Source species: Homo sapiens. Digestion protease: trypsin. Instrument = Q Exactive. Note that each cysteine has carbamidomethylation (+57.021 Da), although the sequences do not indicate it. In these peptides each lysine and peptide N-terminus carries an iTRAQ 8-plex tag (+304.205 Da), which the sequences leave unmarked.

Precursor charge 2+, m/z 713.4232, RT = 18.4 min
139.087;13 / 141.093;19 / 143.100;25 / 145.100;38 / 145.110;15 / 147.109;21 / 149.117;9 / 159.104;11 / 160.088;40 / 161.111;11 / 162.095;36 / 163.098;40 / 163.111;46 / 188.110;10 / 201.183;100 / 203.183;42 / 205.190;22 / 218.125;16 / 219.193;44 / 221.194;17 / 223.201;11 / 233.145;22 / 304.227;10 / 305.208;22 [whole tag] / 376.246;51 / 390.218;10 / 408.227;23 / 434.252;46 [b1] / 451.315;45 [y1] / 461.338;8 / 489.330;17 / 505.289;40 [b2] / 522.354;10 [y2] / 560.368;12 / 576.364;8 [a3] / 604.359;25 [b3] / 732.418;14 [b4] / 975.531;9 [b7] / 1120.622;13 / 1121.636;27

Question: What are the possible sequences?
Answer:
#1 EAVQTAAK: 0.99

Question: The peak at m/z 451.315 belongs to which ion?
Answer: m/z 451.315, ion y1, the last residue (K), charge 1+.

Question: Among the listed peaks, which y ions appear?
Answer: y1 and y2.

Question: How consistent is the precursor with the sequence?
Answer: Since the calculated m/z is 713.4297, the error works out to -9.1 ppm.

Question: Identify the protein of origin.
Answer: Aspartyl aminopeptidase (DNPEP, Q9ULA0), residues 22 to 29.